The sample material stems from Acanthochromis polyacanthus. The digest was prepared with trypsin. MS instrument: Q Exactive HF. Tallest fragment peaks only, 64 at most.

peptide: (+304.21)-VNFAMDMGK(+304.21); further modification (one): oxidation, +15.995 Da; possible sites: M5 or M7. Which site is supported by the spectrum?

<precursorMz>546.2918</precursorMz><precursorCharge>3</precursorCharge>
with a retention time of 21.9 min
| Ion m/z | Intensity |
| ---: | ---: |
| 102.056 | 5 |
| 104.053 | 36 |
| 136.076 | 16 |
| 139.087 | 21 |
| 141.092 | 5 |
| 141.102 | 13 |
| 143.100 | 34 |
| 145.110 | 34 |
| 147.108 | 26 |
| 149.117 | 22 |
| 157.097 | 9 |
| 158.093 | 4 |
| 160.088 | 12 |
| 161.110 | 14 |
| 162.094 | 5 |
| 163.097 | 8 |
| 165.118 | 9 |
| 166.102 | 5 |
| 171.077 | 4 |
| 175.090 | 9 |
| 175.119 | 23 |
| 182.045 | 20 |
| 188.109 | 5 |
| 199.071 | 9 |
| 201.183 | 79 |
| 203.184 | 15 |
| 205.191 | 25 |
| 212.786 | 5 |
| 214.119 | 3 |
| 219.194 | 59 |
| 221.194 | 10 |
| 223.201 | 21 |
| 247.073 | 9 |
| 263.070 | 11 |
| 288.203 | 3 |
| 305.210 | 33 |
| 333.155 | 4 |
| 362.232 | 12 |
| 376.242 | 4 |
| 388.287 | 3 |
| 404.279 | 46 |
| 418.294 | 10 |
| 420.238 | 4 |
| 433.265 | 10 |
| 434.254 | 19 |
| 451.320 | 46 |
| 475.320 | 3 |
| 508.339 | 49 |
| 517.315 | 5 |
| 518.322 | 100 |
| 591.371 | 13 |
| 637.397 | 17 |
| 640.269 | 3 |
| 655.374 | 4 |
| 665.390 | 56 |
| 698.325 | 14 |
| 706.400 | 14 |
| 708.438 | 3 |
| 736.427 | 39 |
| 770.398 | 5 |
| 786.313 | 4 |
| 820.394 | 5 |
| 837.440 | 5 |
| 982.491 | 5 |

site: M7 | peptide: (+304.21)-VNFAMDM(+15.99)GK(+304.21). Agreement with y3 at 655.374, y4 at 770.398 and b6 at 982.491 is found for M7 but not for M5.

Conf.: 99%
Ion assignments: b2 518.322; b3 665.390; y2 508.339; b1 404.279; y1 451.320; b4 736.427; M immonium 104.053; tag ion 305.210; a3 637.397; y4-CH4SO 706.400; y3-CH4SO 591.371; y5-CH4SO 837.440; y4 770.398; b6 982.491; int. NFA 333.155; y3 655.374